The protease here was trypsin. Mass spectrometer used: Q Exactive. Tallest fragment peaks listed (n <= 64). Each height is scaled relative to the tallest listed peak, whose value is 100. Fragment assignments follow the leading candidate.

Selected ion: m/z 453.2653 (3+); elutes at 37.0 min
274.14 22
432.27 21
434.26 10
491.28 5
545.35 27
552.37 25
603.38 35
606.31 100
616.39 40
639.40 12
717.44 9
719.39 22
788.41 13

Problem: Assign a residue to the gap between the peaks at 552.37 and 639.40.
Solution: Observed 87.03, residue mass 87.03, matched to serine (S).

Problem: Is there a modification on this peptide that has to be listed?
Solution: Yes, record a TMTpro tag on the N-terminus and a TMTpro tag on K7.

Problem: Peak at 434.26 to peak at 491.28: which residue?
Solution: The gap is 57.02, which matches glycine (G), residue mass 57.02.

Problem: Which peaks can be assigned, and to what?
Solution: 606.31 = b3, 552.37 = y2, 719.39 = b4, 788.41 = b5-H2O, 639.40 = y3, 434.26 = b1, 491.28 = b2

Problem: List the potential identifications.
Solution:
#1 [+304.2071]-EGDLSTK[+304.2071] - high, 99%

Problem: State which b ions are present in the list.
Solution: b1, b2, b3 and b4.

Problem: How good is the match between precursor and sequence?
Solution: From the calculated m/z, 453.2655, an error of -0.4 ppm follows.